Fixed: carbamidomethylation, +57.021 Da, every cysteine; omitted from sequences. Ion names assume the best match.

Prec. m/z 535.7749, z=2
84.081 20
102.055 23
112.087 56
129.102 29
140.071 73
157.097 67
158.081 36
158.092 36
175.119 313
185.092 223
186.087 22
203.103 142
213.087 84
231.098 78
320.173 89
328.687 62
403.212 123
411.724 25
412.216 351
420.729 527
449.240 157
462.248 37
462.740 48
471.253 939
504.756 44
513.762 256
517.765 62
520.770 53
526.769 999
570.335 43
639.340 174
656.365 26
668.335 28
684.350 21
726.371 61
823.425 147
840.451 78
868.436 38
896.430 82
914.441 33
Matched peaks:
* 526.77 = precursor-H2O^2
* 471.25 = y_8^2
* 420.73 = y_7^2
* 412.22 = y_7-NH3^2
* 175.12 = y_1
* 185.09 = internal PS
* 639.34 = y_5-NH3
* 823.43 = y_7-NH3
* 203.10 = a_2
* 403.21 = y_3
* 320.17 = y_5-NH3^2
* 213.09 = b_2-H2O
* 896.43 = b_8
* 840.45 = y_7
* 231.10 = b_2
* 157.10 = internal PS-CO
* 328.69 = y_5^2
* 726.37 = y_6-NH3
* 112.09 = immonium R-NH3
* 462.74 = y_8-NH3^2
* 868.44 = a_8
* 462.25 = y_8-H2O^2
* 158.09 = y_1-NH3
* 668.34 = b_6
* 656.37 = y_5
* 411.72 = y_7-H2O^2
* 102.06 = a_1
Likeliest peptide: ETPSPRPMR
Reliability: 0.99
Matched intensity: 85%
Protein's organism: Homo sapiens
Neutral mass: 1069.535 Da
Residues whose order the peaks leave open: P3-S4, P5-R6, P7-M8

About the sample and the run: Organism(s): Homo sapiens. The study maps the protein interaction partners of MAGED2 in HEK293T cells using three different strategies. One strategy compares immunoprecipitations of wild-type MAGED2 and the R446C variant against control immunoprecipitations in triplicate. Sample details: strain: HEK293T; material: cells; treatment: control immunoprecipitation. Proteins were digested with trypsin. Fragmentation = HCD.